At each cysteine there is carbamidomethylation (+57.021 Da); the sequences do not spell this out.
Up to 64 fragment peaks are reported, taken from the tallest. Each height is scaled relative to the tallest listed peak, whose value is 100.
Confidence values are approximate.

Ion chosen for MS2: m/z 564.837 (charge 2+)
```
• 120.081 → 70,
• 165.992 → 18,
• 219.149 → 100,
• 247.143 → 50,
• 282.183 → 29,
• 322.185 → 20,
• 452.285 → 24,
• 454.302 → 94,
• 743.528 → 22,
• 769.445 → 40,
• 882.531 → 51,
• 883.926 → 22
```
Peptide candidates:
1) FVISLDPPIK - good, 90%
PTMs: none; Molecular formula: C55H89N11O14; Calculated mass: 1127.6590 Da; Matched intensity: 75%; Bond coverage: 3 of 9; Protein: FACT complex subunit SSRP1 (SSRP1, Q08945); Location: 255-264; Organism: Homo sapiens; Termini: one end was not made by the enzyme
Peaks accounted for: 120.081 immonium F; 219.149 a2+; 247.143 b2+; 454.302 y4+; 769.445 y7+; 882.531 y8+

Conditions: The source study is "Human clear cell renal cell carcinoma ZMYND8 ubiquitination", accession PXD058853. The sample is from Homo sapiens. The study asks how the ubiquitin ligase adaptor SPOP modifies ZMYND8 in clear cell renal cell carcinoma and drives mTOR inhibitor resistance. For this dataset, tagged ZMYND8 was co-expressed with ubiquitin and SPOP in 293T cells and immunopurified (anti-HA or anti-Flag) to map ubiquitination sites. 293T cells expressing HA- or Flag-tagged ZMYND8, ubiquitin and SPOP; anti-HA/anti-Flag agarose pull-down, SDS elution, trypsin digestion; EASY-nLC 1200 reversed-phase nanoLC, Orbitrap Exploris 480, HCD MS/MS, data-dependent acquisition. Sample conditions: strain: HEK293T; material: cell lysate immunoprecipitate; genotype: overexpression of tagged ZMYND8, ubiquitin and SPOP. Protease: trypsin. Where isotope peaks gave a fragment's charge, it was converted to its singly charged m/z.